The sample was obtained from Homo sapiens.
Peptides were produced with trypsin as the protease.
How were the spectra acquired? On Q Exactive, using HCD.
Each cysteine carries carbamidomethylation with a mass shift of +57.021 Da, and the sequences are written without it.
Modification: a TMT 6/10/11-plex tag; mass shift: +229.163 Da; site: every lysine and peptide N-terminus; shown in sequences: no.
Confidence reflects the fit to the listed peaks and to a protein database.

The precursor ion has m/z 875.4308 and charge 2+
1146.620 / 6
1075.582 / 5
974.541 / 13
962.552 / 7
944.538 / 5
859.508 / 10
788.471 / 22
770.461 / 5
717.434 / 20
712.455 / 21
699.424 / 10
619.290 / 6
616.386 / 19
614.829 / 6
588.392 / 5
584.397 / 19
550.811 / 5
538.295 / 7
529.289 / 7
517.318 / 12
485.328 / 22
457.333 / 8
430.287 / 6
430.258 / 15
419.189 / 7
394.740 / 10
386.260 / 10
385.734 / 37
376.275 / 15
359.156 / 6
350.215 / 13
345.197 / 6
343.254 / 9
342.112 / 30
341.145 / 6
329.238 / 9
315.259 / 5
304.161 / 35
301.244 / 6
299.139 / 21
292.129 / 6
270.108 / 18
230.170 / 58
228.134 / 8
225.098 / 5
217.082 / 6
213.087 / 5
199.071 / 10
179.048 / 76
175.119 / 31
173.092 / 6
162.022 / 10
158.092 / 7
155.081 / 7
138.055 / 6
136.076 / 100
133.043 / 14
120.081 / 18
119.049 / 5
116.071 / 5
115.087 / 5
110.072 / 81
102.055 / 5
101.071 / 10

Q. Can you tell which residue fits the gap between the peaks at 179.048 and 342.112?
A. Peak-to-peak difference 163.064; matches tyrosine (Y), residue mass 163.063.

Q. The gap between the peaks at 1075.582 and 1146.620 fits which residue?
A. The residue mass of alanine (A) is 71.037, which matches the gap of 71.038.

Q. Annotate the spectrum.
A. 179.05 (y(1)), 342.11 (y(2)), 343.25 (b(1)), 430.29 (b(2)), 517.32 (b(3)), 616.39 (b(4)), 717.43 (b(5)), 788.47 (b(6)), 859.51 (b(7)), 974.54 (b(8)), 1075.58 (b(9)), 1146.62 (b(10)), 699.42 (b(5)-H2O), 770.46 (b(6)-H2O), 315.26 (a(1)), 588.39 (a(4)), 359.16 (internal-TAAD), 133.04 (C(cam) immonium), 136.08 (Y immonium), 230.17 (tag ion)

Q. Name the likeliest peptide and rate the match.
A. LSSVTAADTAVYYC (99%)

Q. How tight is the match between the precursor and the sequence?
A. m/z calculated: 875.4320. Resulting error: -1.3 ppm.